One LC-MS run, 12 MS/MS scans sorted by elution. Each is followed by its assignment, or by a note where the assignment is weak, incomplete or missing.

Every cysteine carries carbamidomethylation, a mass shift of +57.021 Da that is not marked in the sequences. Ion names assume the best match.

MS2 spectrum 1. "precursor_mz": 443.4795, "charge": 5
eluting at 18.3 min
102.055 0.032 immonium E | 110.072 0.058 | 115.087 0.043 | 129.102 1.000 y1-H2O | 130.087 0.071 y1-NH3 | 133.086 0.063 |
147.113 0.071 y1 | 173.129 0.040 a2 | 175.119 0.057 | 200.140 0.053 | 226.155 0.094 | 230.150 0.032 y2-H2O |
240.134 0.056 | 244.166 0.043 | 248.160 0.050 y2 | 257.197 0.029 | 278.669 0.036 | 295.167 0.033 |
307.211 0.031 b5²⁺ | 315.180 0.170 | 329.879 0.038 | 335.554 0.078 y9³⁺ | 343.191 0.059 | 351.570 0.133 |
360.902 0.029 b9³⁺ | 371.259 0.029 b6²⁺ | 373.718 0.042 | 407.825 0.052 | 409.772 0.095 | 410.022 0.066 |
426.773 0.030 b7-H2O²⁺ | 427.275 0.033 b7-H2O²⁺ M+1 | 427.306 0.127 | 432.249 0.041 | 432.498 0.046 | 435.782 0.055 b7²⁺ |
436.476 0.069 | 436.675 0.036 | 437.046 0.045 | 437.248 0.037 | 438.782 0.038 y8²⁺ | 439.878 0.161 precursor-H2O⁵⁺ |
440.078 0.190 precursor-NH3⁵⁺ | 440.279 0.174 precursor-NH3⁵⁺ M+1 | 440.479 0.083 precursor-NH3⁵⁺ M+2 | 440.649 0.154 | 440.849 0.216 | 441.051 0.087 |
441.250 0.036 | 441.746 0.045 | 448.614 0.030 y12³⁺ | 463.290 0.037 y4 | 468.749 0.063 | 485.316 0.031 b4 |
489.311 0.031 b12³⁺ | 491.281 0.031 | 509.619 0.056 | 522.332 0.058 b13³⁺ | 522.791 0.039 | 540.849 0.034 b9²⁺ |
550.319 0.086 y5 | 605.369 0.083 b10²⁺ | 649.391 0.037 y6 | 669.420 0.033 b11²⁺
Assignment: SLRKKKEPIEKKVVSSKTK
Estimated confidence: almost certain

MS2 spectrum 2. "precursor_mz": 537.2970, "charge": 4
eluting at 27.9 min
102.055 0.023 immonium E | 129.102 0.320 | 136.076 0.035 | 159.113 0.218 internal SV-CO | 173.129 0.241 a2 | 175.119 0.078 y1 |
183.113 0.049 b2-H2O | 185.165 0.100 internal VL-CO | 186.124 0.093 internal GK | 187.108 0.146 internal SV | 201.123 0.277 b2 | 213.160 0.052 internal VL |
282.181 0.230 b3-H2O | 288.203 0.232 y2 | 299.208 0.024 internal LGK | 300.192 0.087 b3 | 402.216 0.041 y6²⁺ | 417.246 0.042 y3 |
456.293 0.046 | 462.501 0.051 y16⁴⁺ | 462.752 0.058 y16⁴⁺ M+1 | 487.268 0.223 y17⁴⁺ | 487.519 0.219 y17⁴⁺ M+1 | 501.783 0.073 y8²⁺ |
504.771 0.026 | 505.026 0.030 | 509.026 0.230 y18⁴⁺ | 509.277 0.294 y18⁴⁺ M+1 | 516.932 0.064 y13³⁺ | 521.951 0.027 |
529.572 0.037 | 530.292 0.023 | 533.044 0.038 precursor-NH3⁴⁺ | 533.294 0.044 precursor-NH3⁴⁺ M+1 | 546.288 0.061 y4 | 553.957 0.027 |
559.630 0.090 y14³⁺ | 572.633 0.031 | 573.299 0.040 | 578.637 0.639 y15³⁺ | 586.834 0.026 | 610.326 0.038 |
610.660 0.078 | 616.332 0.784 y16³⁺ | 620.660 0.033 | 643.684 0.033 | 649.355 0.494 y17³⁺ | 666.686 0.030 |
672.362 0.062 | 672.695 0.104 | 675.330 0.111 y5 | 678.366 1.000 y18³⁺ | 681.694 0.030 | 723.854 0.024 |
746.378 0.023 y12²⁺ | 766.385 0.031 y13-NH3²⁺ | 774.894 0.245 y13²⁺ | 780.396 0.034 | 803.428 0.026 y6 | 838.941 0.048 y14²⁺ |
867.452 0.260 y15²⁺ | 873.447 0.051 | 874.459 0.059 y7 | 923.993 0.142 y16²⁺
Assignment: ISVLGKGSMRDKAKEEELR
Estimated confidence: almost certain

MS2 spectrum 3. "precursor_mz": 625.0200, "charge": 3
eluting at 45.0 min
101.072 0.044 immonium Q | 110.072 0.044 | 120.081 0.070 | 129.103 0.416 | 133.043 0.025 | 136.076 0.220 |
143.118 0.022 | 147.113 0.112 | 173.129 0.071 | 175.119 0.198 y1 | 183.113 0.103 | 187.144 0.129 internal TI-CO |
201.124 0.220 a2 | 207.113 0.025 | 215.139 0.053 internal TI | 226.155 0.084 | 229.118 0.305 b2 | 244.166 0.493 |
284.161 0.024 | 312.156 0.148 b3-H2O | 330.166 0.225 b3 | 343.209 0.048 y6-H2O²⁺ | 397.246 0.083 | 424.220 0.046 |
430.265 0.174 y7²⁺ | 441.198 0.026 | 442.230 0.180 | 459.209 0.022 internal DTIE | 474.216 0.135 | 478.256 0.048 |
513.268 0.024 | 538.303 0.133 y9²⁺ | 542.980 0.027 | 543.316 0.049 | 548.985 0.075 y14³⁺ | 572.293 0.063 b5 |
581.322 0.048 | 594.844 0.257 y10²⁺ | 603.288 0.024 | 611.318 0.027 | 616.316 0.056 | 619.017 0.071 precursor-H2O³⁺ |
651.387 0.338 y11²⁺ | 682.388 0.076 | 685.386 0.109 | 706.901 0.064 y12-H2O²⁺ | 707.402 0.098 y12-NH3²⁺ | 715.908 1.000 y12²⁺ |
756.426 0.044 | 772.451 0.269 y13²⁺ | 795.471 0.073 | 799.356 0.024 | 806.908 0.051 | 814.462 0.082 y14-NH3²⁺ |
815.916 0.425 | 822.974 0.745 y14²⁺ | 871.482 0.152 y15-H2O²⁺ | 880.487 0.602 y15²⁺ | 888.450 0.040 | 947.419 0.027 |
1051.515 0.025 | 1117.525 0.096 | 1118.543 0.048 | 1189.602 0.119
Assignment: IDTIEIITDRQSGKKR
Estimated confidence: almost certain

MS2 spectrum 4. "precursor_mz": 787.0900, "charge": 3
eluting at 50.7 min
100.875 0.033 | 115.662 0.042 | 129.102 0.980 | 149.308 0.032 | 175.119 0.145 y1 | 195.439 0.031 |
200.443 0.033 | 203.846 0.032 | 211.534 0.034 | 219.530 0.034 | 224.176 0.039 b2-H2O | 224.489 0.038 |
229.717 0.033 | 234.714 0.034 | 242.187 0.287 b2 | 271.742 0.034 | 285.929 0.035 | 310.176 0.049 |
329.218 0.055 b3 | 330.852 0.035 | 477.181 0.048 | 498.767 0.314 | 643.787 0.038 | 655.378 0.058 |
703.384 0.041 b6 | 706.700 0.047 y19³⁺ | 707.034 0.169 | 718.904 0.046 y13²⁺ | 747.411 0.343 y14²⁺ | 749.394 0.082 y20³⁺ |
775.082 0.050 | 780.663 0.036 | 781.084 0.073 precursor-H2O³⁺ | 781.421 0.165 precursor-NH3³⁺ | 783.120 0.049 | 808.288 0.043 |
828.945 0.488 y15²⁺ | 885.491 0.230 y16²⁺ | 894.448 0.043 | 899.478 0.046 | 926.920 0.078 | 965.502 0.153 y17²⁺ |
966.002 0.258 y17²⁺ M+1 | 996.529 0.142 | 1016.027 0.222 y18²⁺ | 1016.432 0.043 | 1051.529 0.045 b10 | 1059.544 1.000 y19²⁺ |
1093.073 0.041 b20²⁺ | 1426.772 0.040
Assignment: LKSTCIYGGAPKGPQIRDLER
Estimated confidence: highly likely

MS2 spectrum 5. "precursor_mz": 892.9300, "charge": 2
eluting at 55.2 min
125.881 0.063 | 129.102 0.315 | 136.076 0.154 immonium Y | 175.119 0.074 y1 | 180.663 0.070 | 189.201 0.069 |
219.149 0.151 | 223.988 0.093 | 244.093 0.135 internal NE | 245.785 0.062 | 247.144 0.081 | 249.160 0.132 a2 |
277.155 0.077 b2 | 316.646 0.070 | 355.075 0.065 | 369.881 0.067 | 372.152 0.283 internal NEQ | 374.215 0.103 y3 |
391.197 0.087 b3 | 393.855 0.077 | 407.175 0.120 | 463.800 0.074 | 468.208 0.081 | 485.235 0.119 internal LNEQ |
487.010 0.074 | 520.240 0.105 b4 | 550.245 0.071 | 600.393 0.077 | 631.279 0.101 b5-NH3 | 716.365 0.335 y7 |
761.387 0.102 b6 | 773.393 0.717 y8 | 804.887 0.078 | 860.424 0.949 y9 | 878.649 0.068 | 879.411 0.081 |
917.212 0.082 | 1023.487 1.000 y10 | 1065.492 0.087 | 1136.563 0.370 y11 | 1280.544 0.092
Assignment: YLNEQLYSGPSSAAQR picked at isotope +1
Estimated confidence: highly likely
Alternative assignments: YLNEQ[Deamidated]LYSGPSSAAQR [less likely]
The extra dalton could be deamidation or an isotope peak.

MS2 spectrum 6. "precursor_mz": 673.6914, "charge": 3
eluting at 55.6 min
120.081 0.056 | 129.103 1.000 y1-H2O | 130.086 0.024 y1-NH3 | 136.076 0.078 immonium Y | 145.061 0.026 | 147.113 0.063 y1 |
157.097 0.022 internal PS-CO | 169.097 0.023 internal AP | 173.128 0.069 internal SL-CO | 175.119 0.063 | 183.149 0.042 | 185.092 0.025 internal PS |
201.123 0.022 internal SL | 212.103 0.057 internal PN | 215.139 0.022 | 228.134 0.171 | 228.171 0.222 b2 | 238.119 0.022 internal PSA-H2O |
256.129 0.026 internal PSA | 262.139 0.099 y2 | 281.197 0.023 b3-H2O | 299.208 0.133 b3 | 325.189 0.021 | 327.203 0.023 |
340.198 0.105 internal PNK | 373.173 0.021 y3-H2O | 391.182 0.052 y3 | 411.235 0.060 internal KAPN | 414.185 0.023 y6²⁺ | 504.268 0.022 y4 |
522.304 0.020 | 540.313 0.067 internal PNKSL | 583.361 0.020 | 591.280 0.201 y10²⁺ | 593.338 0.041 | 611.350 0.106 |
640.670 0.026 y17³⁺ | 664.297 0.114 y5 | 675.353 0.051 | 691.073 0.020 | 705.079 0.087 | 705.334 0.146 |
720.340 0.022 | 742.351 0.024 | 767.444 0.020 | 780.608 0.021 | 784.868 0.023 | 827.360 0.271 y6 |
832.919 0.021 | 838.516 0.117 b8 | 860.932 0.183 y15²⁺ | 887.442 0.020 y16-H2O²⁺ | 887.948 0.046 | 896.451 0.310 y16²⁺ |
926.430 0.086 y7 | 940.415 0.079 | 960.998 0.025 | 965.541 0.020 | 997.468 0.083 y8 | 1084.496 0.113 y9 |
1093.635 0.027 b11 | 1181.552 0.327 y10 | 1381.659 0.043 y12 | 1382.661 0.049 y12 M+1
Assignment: VKAPNKSLPSAVYCIEDK
Estimated confidence: almost certain

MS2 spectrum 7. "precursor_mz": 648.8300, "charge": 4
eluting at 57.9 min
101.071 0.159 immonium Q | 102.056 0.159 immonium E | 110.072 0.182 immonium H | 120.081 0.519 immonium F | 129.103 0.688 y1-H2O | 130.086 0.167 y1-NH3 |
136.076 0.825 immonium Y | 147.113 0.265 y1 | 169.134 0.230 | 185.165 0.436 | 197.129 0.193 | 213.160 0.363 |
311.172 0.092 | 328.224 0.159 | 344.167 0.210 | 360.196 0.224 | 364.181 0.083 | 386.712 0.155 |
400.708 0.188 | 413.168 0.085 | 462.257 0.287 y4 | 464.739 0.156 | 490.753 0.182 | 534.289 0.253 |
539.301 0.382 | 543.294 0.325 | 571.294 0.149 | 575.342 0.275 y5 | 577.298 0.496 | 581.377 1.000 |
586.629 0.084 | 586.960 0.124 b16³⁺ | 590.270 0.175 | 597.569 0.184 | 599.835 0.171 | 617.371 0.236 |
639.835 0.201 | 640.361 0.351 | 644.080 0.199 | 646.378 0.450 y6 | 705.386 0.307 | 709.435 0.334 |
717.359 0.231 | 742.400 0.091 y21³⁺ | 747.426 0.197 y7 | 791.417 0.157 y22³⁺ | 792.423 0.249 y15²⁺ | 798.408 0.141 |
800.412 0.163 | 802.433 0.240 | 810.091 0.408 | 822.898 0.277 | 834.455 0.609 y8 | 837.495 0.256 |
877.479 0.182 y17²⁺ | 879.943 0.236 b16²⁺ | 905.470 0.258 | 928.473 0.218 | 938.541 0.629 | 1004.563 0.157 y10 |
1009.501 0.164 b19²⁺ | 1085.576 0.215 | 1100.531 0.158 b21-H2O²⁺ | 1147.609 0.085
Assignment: YGFREGQ[Deamidated]GLGKHEQGLSTALSVEK
Estimated confidence: about even
Alternative assignments: YGFREGQGLGKHEQGLSTALSVEK picked at isotope +1 [less likely]
The extra dalton could be deamidation or an isotope peak.

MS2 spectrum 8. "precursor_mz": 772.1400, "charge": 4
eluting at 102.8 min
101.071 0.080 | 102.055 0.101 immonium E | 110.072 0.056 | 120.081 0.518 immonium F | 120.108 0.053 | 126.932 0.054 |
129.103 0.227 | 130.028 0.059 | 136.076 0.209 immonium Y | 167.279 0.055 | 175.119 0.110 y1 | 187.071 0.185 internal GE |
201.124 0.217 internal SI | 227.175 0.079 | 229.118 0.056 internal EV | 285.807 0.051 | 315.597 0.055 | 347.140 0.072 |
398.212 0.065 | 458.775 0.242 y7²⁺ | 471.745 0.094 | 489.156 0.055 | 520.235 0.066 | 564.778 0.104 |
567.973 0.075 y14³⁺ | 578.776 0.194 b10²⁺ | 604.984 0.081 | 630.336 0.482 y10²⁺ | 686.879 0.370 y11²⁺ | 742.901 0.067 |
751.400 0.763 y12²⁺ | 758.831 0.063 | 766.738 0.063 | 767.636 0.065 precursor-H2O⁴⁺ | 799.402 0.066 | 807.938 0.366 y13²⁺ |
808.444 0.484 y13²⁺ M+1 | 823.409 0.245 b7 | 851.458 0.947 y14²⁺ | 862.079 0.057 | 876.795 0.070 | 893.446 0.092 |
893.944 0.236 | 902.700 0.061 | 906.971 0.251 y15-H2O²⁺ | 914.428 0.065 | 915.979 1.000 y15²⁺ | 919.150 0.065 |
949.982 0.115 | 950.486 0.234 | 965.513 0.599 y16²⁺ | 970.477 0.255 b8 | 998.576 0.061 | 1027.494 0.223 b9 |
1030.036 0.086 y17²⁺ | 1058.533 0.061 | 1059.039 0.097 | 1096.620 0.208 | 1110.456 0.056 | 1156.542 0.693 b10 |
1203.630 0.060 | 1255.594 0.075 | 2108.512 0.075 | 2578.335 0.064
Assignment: IREYFGGFGEVESIELPMDNKTNKRR
Estimated confidence: highly likely

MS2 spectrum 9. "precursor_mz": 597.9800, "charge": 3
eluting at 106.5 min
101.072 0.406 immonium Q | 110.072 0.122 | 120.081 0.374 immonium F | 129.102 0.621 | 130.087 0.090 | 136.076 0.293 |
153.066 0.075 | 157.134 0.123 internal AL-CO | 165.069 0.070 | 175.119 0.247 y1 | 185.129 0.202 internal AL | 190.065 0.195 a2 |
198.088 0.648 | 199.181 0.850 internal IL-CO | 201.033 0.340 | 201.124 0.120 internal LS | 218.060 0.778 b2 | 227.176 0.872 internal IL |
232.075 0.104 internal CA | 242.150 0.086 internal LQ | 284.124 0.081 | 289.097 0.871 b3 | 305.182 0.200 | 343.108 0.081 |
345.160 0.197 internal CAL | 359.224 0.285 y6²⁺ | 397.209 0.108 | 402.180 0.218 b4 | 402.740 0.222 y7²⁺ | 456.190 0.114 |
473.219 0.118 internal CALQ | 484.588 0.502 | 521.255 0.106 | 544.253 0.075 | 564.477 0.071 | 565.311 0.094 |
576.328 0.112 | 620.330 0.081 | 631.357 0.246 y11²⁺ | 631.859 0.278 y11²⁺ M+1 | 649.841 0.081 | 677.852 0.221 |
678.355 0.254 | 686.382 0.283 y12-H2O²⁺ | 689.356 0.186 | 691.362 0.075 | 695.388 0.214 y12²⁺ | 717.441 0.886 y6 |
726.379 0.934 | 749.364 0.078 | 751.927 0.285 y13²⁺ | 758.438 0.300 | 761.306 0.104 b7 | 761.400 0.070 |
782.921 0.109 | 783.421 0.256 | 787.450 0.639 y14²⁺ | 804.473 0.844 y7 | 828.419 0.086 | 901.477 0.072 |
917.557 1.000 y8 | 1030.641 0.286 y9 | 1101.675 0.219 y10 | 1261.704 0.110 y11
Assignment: GCALQCAILSPAFKVR picked at isotope +1
Estimated confidence: highly likely

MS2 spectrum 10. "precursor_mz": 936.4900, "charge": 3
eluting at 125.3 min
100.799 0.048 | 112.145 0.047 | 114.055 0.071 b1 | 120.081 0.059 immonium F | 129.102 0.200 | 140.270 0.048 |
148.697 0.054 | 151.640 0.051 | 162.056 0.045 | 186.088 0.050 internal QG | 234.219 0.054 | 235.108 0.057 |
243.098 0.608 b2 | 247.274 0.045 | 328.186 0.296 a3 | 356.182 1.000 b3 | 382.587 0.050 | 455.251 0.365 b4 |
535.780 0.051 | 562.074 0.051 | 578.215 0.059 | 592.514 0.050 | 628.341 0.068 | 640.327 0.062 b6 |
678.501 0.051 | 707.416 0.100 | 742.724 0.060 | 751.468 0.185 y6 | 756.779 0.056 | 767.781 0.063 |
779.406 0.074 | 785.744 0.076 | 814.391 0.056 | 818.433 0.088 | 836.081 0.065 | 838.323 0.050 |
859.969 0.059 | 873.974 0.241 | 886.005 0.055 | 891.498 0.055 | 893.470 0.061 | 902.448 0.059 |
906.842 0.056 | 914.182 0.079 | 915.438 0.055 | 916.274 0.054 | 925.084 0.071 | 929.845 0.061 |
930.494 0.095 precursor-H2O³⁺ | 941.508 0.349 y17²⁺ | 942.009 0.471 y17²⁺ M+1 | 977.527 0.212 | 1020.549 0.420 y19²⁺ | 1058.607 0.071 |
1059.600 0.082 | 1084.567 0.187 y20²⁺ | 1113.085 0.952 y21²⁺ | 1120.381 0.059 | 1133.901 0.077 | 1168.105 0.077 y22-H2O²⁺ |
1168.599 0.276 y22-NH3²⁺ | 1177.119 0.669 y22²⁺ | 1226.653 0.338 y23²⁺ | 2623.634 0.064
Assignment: [Acetyl]-AELVQGQSAPVGMKAEGFVDALHRVR
Estimated confidence: highly likely

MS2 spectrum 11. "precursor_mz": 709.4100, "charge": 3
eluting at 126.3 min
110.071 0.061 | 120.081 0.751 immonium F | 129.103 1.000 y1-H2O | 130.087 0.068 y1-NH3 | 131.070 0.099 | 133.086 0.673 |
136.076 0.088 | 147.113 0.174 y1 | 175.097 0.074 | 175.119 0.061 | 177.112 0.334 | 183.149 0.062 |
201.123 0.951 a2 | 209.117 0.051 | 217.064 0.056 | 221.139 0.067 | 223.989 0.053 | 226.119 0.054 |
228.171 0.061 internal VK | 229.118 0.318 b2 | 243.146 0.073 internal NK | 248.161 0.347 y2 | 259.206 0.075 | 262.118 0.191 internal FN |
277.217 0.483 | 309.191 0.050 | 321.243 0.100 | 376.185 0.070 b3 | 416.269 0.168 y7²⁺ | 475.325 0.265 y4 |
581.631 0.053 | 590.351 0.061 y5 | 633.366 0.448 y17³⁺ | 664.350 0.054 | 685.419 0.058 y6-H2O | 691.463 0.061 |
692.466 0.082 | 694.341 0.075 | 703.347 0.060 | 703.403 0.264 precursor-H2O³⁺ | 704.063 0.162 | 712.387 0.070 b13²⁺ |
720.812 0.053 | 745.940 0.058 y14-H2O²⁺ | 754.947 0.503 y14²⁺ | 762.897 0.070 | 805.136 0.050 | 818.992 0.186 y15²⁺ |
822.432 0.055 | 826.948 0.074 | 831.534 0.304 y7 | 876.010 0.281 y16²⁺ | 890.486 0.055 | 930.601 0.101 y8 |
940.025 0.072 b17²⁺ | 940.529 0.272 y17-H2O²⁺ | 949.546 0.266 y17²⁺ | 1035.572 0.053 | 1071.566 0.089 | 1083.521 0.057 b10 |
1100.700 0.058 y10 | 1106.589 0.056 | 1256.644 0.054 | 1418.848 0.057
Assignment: DIFNKGFGFGLVKLDVKTK
Estimated confidence: highly likely

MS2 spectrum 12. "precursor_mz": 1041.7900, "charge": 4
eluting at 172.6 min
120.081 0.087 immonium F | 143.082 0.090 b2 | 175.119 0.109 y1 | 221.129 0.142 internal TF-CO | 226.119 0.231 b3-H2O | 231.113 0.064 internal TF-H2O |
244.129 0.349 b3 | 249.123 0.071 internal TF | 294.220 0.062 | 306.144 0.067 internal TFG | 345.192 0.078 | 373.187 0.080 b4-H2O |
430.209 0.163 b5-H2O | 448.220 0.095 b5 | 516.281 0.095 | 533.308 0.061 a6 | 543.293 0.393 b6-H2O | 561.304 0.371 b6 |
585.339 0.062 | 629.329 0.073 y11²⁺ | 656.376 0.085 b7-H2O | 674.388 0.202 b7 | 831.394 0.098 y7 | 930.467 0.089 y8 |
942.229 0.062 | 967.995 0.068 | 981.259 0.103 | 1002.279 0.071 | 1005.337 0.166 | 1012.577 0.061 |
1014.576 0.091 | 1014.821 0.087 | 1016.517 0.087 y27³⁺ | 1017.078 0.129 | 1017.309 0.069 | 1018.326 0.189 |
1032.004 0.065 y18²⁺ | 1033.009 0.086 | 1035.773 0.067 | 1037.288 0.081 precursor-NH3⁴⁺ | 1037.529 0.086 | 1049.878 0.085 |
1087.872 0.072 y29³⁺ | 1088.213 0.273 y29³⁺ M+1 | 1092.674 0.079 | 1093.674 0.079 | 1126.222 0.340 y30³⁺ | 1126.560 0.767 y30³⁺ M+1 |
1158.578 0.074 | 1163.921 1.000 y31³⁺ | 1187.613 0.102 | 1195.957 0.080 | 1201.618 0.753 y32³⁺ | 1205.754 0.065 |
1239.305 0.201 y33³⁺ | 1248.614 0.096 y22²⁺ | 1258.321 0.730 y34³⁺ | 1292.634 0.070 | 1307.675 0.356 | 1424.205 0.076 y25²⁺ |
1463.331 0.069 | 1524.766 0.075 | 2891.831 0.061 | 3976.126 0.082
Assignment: AATFGLILDDVSLTHLTFGKEFTEAVEAKQVAQQEAER picked at isotope +1
Estimated confidence: highly likely

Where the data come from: Species: Homo sapiens. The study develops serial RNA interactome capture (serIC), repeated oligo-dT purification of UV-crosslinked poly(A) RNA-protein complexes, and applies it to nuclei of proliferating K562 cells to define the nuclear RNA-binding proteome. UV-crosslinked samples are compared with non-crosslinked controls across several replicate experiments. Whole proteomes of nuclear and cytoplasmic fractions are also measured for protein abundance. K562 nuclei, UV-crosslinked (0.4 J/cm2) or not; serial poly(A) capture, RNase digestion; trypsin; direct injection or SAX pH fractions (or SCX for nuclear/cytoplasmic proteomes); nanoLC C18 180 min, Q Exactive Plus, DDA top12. The sample: strain: K562; material: nuclear fraction; extract: total protein; method: nanoLC-MS/MS Q Exactive Plus, data-dependent; fraction: unfractionated. The proteins had been digested by trypsin. Peptide fragmentation: HCD.